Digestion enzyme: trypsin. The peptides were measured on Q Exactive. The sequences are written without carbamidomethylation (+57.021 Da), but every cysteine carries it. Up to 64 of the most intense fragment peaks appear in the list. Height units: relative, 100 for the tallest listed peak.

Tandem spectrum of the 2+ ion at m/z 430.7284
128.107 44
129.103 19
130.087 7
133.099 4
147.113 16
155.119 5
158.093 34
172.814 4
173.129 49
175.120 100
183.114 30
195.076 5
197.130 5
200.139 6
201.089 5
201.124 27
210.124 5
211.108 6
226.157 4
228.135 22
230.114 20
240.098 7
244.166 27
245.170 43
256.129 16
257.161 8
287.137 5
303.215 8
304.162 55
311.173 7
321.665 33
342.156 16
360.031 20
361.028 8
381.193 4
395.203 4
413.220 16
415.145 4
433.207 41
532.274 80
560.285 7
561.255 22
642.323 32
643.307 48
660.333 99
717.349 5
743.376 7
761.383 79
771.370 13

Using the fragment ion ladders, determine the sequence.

The precursor at m/z 430.7284, charge 2+, has a neutral mass of 859.442 Da.

Beginning at water plus a proton (19.018), read the y ions from the C-terminus:
y1 175.120: +156.102 = R
y2 304.162: +129.042 = E
y3 433.207: +129.045 = E
y4 532.274: +99.067 = V
y5 660.333: +128.059 = Q
y6 761.383: +101.050 = T
Whole peptide (MH+) minus the last y ion: 99.07 = V

It matches VTQVEER, which is 859.440 Da by calculation.

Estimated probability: 99%
What each peak is: 175.120 -> y1; 304.162 -> y2; 433.207 -> y3; 532.274 -> y4; 660.333 -> y5; 761.383 -> y6; 381.193 -> y6^2; 201.124 -> b2; 158.093 -> y1-17; 287.137 -> y2-17; 642.323 -> y5-18; 643.307 -> y5-17; 321.665 -> y5-18^2; 743.376 -> y6-18; 183.114 -> b2-18; 311.173 -> b3-18; 173.129 -> a2; 200.139 -> int(QV-28); 228.135 -> int(QV); 230.114 -> int(TQ)